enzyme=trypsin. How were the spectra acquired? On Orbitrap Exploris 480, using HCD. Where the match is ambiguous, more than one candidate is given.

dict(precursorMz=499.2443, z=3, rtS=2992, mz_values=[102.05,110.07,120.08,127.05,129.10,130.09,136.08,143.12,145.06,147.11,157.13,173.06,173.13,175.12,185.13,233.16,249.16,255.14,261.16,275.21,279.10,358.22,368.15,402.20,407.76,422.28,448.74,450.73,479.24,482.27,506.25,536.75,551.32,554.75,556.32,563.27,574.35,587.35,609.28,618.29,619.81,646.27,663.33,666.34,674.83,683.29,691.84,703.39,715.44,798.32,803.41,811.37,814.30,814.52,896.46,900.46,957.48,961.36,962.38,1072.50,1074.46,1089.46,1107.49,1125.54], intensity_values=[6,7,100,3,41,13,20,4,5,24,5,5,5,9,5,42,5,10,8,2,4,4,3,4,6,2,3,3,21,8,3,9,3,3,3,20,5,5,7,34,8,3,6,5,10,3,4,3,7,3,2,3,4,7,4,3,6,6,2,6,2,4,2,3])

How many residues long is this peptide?
12 residues.

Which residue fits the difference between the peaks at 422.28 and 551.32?
It works out to 129.04, which fits glutamate (E) (residue mass 129.04).

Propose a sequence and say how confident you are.
FLYDGPHDEFKK (prob. 99%)

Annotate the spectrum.
m/z 102.05: immonium E
m/z 110.07: immonium H
m/z 120.08: immonium F
m/z 129.10: y(1)-H2O
m/z 130.09: y(1)-NH3
m/z 136.08: immonium Y
m/z 145.06: internal-DG-CO
m/z 147.11: y(1)
m/z 173.06: internal-DG
m/z 233.16: a(2)
m/z 261.16: b(2)
m/z 275.21: y(2)
m/z 279.10: internal-YD
m/z 402.20: y(6)^2
m/z 422.28: y(3)
m/z 450.73: y(7)^2
m/z 479.24: y(8)^2
m/z 536.75: y(9)^2
m/z 551.32: y(4)
m/z 609.28: y(10)-H2O^2
m/z 618.29: y(10)^2
m/z 666.34: y(5)
m/z 674.83: y(11)^2
m/z 803.41: y(6)
m/z 900.46: y(7)
m/z 957.48: y(8)
m/z 1072.50: y(9)
m/z 1074.46: b(9)
Another precursor seems to contribute: TEHMFFEGEKIK, charge 3, m/z 499.25; its peaks: b(3) 368.15, y(5) 574.35, b(5) 646.27, y(6) 703.39